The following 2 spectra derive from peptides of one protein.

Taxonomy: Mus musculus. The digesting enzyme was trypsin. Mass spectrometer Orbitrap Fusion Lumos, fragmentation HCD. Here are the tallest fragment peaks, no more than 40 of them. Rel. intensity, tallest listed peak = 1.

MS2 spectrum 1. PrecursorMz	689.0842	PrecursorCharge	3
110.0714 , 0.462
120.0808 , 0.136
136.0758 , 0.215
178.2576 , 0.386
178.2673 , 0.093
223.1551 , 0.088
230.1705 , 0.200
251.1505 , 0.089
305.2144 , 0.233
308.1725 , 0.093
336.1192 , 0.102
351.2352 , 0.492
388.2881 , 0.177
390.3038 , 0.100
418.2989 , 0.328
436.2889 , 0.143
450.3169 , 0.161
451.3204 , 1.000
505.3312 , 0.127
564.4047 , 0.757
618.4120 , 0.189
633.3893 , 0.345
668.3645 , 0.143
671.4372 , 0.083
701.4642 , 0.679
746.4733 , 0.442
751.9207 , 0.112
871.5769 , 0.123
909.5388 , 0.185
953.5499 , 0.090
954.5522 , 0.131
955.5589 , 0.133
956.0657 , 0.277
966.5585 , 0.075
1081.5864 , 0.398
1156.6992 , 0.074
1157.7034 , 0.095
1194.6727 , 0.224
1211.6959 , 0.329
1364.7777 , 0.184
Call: [TMTpro]-ISQLYGDLK[Acetyl]HLK[TMTpro] (fairly high)
Labelled peaks: 451.3204 y1, 564.4047 y2, 701.4642 y3, 351.2352 y3++, 871.5769 y4, 436.2889 y4++, 1156.6992 y7, 418.2989 b1, 505.3312 b2, 633.3893 b3, 746.4733 b4, 909.5388 b5, 966.5585 b6, 1081.5864 b7, 1194.6727 b8, 1364.7777 b9, 390.3038 a1, 223.1551 internal HL-CO, 251.1505 internal HL, 308.1725 internal K[Acetyl]H, 336.1192 internal YGD, 110.0714 Imm-H, 136.0758 Imm-Y, 305.2144 whole tag, 1157.7034 y7 isotope

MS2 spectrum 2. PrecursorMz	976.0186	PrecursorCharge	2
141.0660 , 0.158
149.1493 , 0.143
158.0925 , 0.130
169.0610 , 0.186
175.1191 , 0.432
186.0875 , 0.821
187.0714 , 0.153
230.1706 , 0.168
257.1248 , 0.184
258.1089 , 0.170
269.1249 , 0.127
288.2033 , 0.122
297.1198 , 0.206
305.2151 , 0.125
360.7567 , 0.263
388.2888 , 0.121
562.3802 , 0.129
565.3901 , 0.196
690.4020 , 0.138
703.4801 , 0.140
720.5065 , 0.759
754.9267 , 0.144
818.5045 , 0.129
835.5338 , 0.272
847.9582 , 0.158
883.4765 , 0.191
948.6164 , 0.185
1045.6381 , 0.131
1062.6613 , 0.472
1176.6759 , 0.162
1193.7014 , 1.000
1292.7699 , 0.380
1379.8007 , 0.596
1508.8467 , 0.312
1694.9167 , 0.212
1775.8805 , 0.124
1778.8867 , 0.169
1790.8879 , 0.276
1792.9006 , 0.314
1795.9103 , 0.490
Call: ANAGEESVMNLDK[TMTpro]LR (high)
Labelled peaks: 175.1191 y1, 288.2033 y2, 720.5065 y3, 835.5338 y4, 948.6164 y5, 1062.6613 y6, 1193.7014 y7, 1292.7699 y8, 1379.8007 y9, 690.4020 y9++, 1508.8467 y10, 754.9267 y10++, 1694.9167 y12, 847.9582 y12++, 883.4765 y13++, 186.0875 b2, 257.1248 b3, 703.4801 y3-NH3, 818.5045 y4-NH3, 1045.6381 y6-NH3, 1176.6759 y7-NH3, 169.0610 b2-NH3, 297.1198 b4-NH3, 158.0925 a2, 187.0714 internal GE, 258.1089 internal AGE, 305.2151 whole tag

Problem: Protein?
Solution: Succinate dehydrogenase [ubiquinone] flavoprotein subunit, mitochondrial (Sdha, Q8K2B3).

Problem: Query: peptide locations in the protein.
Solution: ANAGEESVMNLDKLR (486-500), ISQLYGDLKHLK (539-550).

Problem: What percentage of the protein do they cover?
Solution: The peptides cover 27 of the 664 residues, i.e. 4%.